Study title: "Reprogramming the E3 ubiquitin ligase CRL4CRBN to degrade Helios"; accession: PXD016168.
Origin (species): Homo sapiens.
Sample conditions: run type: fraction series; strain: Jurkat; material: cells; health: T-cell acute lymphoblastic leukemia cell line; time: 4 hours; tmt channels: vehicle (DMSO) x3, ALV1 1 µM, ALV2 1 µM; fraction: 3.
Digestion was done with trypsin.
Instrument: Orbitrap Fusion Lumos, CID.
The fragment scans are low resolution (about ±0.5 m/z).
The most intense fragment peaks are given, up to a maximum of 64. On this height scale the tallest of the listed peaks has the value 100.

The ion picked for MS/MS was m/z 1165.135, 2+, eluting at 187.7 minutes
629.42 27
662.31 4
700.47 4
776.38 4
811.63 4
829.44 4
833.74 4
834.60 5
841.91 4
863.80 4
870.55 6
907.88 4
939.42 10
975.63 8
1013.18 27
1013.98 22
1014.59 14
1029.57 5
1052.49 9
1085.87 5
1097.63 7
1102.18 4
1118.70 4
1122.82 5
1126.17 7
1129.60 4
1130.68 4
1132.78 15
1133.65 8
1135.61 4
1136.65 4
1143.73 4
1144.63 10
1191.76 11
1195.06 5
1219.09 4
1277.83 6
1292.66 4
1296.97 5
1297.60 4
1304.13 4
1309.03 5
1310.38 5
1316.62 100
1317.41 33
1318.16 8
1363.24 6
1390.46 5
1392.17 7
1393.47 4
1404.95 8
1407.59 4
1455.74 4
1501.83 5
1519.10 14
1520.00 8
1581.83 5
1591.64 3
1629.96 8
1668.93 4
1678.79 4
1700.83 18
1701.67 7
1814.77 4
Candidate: [TMT6plex]-DVFANYLTSNFQAPGVK[TMT6plex]
ID confidence: 99%
Mods: a TMT 6/10/11-plex tag on the N-terminus and a TMT 6/10/11-plex tag on K17 | Monoisotopic mass: 2328.2520 Da | Explained intensity: 22% | Backbone bonds with an ion: 8 of 16 | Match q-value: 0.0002 | From protein: Zinc finger CCHC domain-containing protein 8 (ZCCHC8, Q6NZY4) | Organism: Homo sapiens | Observed mass: 2328.255 Da | Order not fixed by the main ion series: D1-A4, T8-N10, P14-K17
Peak identities:
y4	629.42
y5	700.47
y7	975.63
y10	1277.83
y13^2+	834.60
b4	662.31
b5	776.38
b6	939.42
b7	1052.49
b11	1501.83
b12	1629.96
b13	1700.83
b8-H2O	1135.61
b8-NH3	1136.65
b13 isotope	1701.67